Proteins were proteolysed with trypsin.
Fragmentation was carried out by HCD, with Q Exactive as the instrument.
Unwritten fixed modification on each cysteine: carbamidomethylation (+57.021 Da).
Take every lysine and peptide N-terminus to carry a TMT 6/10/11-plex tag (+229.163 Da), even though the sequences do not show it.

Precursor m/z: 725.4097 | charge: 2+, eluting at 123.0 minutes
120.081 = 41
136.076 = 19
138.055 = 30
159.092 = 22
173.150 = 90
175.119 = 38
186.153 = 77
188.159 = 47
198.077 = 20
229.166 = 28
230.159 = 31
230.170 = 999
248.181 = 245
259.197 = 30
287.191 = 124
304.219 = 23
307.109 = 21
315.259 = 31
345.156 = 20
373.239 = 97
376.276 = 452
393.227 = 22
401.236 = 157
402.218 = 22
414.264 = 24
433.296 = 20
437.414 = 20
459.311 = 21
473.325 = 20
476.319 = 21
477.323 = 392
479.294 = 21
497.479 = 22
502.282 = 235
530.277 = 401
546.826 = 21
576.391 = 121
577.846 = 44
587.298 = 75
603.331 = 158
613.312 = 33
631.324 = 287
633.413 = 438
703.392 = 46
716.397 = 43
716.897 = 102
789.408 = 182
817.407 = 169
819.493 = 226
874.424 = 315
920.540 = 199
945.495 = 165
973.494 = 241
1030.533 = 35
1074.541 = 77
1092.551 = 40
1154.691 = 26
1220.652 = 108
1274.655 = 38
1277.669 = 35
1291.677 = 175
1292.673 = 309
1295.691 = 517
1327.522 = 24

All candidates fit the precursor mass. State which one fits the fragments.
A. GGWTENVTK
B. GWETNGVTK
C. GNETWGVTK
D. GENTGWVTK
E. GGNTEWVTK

C, namely GNETWGVTK. Ion matches (b and y): 9 for A, 9 for B, 14 for C, 11 for D and 7 for E.

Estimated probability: 99%
Ions assigned:
y1 376.28
y2 477.32
y3 576.39
y4 633.41
y5 819.49
y6 920.54
b1 287.19
b2 401.24
b3 530.28
b4 631.32
b5 817.41
b6 874.42
b7 973.49
b8 1074.54
y2-H2O 459.31
b4-H2O 613.31
a1 259.20
a2 373.24
a3 502.28
a4 603.33
a5 789.41
a7 945.50
p-H2O^2+ 716.40
p-NH3^2+ 716.90
internal TWG 345.16
Imm-W 159.09
intact tag 230.17